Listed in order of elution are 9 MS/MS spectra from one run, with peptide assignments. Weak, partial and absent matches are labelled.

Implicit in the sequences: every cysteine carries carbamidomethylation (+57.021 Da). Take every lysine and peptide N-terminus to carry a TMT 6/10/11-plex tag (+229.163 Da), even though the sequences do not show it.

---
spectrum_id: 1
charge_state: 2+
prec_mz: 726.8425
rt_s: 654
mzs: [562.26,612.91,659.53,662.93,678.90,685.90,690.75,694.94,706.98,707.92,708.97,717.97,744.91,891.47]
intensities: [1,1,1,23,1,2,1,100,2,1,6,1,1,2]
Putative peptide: M[Oxidation]GQPGSGSM[Oxidation]PSR
Posterior probability: 60%
Next best: something unlisted [40%]
Precursor neutral mass: 1451.670 Da
Peak identities: none

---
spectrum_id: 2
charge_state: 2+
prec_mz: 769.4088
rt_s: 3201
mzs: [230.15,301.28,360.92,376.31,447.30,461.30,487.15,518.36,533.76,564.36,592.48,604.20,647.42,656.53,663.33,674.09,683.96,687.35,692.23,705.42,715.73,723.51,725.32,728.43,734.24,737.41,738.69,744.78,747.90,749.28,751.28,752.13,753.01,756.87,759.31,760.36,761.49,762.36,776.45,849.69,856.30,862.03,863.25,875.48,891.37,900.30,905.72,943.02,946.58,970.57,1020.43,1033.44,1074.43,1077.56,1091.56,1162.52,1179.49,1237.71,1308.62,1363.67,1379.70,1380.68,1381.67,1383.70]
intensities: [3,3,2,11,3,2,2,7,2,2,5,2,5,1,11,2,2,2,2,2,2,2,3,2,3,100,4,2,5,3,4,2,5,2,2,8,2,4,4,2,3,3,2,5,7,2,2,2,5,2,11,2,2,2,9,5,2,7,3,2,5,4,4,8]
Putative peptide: ACMAVEEAAK
Posterior probability: 99%
Next best: none
Matched intensity: 31%; Bonds covered: 9 of 9; Precursor neutral mass: 1536.803 Da; Order taken from the database: none
Peak identities: 301.28 is b1 | 376.31 is y1 | 447.30 is y2 | 461.30 is b2 | 518.36 is y3 | 564.36 is a3 | 647.42 is y4 | 663.33 is b4 | 762.36 is b5 | 776.45 is y5 | 875.48 is y6 | 891.37 is b6 | 946.58 is y7 | 1020.43 is b7 | 1091.56 is b8 | 1162.52 is b9 | 1237.71 is y9

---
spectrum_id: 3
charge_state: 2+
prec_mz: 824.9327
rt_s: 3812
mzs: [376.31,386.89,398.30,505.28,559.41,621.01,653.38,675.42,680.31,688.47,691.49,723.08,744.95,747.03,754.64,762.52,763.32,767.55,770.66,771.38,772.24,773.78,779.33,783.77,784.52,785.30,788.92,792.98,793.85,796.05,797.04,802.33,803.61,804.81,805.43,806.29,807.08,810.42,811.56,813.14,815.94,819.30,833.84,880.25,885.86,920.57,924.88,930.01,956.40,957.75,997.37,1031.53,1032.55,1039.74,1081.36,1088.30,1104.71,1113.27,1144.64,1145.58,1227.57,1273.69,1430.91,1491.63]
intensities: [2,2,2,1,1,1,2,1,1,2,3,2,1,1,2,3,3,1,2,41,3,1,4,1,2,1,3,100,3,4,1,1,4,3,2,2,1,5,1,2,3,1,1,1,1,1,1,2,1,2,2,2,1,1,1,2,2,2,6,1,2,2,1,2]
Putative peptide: QM[Oxidation]FAQMYQK
Posterior probability: 90%
Next best: none
Matched intensity: 6%; Bonds covered: 3 of 8; Precursor neutral mass: 1647.851 Da; Order taken from the database: Q1-M2, Q5-K9
Peak identities: 723.08 is b4 | 815.94 is parent-18(2+) | 997.37 is y6 | 1144.64 is y7 | 1145.58 is y7 M+1

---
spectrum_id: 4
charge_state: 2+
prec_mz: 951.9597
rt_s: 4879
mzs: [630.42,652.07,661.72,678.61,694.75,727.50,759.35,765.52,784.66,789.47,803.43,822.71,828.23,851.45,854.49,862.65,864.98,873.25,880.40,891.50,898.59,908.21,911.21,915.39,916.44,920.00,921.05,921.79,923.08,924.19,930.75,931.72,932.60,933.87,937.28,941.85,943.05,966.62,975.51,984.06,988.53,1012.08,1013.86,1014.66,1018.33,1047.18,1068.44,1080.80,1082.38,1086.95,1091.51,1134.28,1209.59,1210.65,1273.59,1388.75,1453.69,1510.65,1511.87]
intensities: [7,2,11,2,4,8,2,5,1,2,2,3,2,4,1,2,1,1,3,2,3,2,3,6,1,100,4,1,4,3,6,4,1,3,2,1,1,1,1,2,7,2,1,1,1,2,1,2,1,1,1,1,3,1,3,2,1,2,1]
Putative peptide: VSVDNEDSYM[Oxidation]LVMR
Posterior probability: 55%
Next best: VSVDNEDSYMLVM[Oxidation]R [35%]
Localization is not certain.
Precursor neutral mass: 1901.905 Da
Peak identities (best match): 630.42 is b4 | 694.75 is y11(2+) | 727.50 is b5-17 | 898.59 is y7-17 | 915.39 is y7 | 916.44 is y7 M+1 | 988.53 is b7 | 1273.59 is y10

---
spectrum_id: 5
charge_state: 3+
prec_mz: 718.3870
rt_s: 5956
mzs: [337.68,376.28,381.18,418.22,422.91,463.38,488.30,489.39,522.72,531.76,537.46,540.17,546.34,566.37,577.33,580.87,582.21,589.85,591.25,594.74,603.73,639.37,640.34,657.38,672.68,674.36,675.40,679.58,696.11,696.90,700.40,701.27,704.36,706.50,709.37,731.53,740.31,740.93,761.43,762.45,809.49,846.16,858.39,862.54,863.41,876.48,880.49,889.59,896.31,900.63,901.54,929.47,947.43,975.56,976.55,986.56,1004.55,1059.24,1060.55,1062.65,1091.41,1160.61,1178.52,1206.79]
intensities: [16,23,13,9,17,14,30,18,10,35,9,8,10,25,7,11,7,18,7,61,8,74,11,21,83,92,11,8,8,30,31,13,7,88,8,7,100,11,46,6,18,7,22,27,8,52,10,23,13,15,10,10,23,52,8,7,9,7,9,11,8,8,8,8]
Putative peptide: DVFLSAISSGADSPNSK
Posterior probability: 99%
Next best: none
Matched intensity: 67%; Bonds covered: 13 of 16; Precursor neutral mass: 2152.139 Da; Order taken from the database: D1-F3, S5-A6
Peak identities: 337.68 is y4(2+) | 376.28 is y1 | 381.18 is y5(2+) | 463.38 is y2 | 531.76 is b8(2+) | 537.46 is y9-18(2+) | 546.34 is y9(2+) | 566.37 is b9-18(2+) | 577.33 is y3 | 580.87 is y10-18(2+) | 589.85 is y10(2+) | 591.25 is b3 | 594.74 is b10-18(2+) | 603.73 is b10(2+) | 639.37 is b11(2+) | 657.38 is y4-17 | 674.36 is y4 | 675.40 is y4 M+1 | 696.90 is b12(2+) | 704.36 is b4 | 731.53 is b13-18(2+) | 740.31 is b13(2+) | 761.43 is y5 | 762.45 is y5 M+1 | 846.16 is b15(2+) | 862.54 is b6 | 863.41 is b6 M+1 | 876.48 is y6 | 880.49 is b16-18(2+) | 889.59 is b16(2+) | 929.47 is y7-18 | 947.43 is y7 | 975.56 is b7 | 976.55 is b7 M+1 | 986.56 is y8-18 | 1004.55 is y8 | 1062.65 is b8 | 1091.41 is y9 | 1160.61 is y10-18 | 1178.52 is y10 | 1206.79 is b10

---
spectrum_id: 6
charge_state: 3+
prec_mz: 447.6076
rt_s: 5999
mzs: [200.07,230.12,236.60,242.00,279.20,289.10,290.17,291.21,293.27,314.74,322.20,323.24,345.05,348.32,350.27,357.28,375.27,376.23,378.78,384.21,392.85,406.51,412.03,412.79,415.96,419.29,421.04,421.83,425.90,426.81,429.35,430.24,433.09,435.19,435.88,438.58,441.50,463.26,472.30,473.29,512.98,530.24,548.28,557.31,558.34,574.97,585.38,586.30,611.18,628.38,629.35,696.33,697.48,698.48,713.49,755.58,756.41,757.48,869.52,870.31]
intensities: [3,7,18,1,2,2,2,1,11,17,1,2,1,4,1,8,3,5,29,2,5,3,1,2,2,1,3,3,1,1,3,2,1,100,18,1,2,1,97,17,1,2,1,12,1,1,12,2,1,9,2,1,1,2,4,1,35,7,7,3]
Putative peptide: DVLAQLPSLR
Posterior probability: 99%
Next best: none
Matched intensity: 80%; Bonds covered: 5 of 9; Precursor neutral mass: 1339.801 Da; Order taken from the database: D1-L3, S8-R10
Peak identities: 236.60 is y4(2+) | 293.27 is y5(2+) | 314.74 is b4(2+) | 348.32 is y6-18(2+) | 375.27 is y3 | 378.78 is b5(2+) | 392.85 is y7(2+) | 435.19 is b6(2+) | 472.30 is y4 | 473.29 is y4 M+1 | 557.31 is b3 | 558.34 is b3 M+1 | 585.38 is y5 | 586.30 is y5 M+1 | 628.38 is b4 | 629.35 is b4 M+1 | 713.49 is y6 | 756.41 is b5 | 757.48 is b5 M+1 | 869.52 is b6

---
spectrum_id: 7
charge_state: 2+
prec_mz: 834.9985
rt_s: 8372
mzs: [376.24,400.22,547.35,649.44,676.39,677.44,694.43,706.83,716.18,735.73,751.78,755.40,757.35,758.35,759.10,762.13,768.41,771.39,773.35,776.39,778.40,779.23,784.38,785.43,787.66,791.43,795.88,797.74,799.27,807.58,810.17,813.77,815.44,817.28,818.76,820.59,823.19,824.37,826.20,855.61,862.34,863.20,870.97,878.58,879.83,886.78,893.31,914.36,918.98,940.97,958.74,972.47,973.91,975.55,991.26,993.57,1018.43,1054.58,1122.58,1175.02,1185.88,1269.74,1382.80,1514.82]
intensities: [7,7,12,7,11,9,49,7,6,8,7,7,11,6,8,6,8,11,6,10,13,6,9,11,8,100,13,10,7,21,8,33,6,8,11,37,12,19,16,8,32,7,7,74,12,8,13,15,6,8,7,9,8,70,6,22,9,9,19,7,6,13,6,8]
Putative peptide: GLFEDALPPIVLR
Posterior probability: 99%
Next best: none
Matched intensity: 50%; Bonds covered: 7 of 12; Precursor neutral mass: 1667.982 Da; Order taken from the database: P8-R13
Peak identities: 400.22 is b2 | 547.35 is b3 | 676.39 is b4 | 694.43 is y6 | 773.35 is b5-18 | 791.43 is b5 | 807.58 is y7 | 826.20 is parent-18(2+) | 862.34 is b6 | 863.20 is b6 M+1 | 878.58 is y8 | 975.55 is b7 | 993.57 is y9 | 1054.58 is b8-18 | 1122.58 is y10 | 1269.74 is y11 | 1382.80 is y12

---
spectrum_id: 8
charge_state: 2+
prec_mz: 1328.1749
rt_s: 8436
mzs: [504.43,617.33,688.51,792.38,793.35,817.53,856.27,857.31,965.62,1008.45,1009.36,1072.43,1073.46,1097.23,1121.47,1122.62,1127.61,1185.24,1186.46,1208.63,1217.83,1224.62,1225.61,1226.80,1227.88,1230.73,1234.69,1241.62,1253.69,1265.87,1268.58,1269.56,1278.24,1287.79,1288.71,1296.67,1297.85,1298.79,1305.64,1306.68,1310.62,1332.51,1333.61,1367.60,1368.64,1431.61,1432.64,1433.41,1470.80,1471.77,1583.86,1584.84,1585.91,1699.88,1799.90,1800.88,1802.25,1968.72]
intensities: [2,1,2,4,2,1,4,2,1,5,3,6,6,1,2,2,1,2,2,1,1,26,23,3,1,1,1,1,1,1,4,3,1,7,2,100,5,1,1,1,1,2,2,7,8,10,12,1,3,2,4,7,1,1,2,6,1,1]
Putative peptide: M[Oxidation]SNYDTDLFVPYFEAIQK
Posterior probability: 99%
Next best: none
Matched intensity: 29%; Bonds covered: 7 of 17; Precursor neutral mass: 2654.335 Da; Order taken from the database: M1-D5, T6-D7, Y12-A15, I16-K18
Peak identities: 617.33 is y3 | 792.38 is y11(2+) | 856.27 is b5 | 857.31 is b5 M+1 | 1072.43 is b7 | 1127.61 is y7 | 1224.62 is y8 | 1225.61 is y8 M+1 | 1332.51 is b9 | 1431.61 is b10 | 1470.80 is y10 | 1471.77 is y10 M+1 | 1583.86 is y11

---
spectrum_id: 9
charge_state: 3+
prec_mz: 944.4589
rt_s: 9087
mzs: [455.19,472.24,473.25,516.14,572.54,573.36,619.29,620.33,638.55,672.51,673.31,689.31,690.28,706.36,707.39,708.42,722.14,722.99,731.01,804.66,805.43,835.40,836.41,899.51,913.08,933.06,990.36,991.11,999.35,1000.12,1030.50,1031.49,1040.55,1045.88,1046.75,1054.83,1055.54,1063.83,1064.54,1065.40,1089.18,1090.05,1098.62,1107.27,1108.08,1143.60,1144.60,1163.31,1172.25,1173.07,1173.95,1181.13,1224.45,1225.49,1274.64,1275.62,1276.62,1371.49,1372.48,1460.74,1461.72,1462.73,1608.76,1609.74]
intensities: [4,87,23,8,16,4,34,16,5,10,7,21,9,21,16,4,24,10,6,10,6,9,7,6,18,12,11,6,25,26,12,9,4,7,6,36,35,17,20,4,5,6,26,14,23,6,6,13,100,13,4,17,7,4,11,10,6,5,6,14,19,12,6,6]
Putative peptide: GTATEPLMLMSVFCQTESFPAER
Posterior probability: 99%
Next best: none
Matched intensity: 51%; Bonds covered: 12 of 22; Precursor neutral mass: 2830.355 Da; Order taken from the database: G1-E5, P6-L7, S11-V12, Q15-T16, P20-R23
Peak identities: 455.19 is y4-17 | 472.24 is y4 | 473.25 is y4 M+1 | 572.54 is b9(2+) | 619.29 is y5 | 620.33 is y5 M+1 | 672.51 is b11-18(2+) | 689.31 is b5 | 690.28 is b5 M+1 | 706.36 is y6 | 722.14 is b12-18(2+) | 731.01 is b12(2+) | 804.66 is b13(2+) | 835.40 is y7 | 899.51 is b7 | 999.35 is b16(2+) | 1030.50 is b8 | 1031.49 is b8 M+1 | 1054.83 is b17-18(2+) | 1063.83 is b17(2+) | 1064.54 is y9 | 1065.40 is y9 M+1 | 1107.27 is b18(2+) | 1143.60 is b9 | 1224.45 is y10 | 1225.49 is y10 M+1 | 1274.64 is b10 | 1275.62 is b10 M+1 | 1371.49 is y11 | 1460.74 is b12

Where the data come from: The specimen is from Homo sapiens. Experimental condition: fraction: 17. The proteins were cleaved with trypsin. Measured on Orbitrap Fusion Lumos (CID). Low-resolution MS/MS; allow 0.5 m/z on fragment masses.